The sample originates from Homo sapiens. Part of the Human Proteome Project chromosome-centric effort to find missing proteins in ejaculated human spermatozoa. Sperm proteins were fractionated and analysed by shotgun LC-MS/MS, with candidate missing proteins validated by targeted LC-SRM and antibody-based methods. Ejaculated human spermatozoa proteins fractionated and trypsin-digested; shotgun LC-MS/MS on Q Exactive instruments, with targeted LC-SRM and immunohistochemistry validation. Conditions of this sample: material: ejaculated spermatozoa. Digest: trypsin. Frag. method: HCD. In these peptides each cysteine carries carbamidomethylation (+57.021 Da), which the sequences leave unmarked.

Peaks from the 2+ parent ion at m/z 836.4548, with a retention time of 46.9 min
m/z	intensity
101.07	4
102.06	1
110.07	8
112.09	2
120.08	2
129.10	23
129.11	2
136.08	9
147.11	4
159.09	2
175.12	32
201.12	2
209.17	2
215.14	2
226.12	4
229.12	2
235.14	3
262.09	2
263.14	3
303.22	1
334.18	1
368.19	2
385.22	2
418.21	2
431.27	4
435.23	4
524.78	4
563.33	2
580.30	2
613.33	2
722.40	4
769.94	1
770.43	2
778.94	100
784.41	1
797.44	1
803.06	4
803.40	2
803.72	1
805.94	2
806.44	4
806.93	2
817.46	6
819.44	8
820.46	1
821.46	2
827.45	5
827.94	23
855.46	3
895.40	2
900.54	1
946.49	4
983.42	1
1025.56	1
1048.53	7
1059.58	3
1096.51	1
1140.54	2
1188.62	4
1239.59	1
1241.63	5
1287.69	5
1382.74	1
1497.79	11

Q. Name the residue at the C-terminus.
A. Arginine (R).

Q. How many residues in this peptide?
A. A total of 14 residues.

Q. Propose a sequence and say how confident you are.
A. DLRVELEAVSEQKR (0.99)

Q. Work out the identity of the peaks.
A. 175.12 y1+; 303.22 y2+; 431.27 y3+; 817.46 y7+; 946.49 y8+; 1059.58 y9+; 1188.62 y10+; 1287.69 y11+; 722.40 y12++; 778.94 y13++; 229.12 b2+; 385.22 b3+; 613.33 b5+; 855.46 b7+; 1025.56 b9+; 1241.63 b11+; 1497.79 b13+; 769.94 y13-H2O++; 770.43 y13-NH3++; 368.19 b3-NH3+; 201.12 a2+; 827.45 prec-H2O++; 827.94 prec-NH3++; 101.07 Q immonium; 102.06 E immonium; 112.09 R-NH3 immonium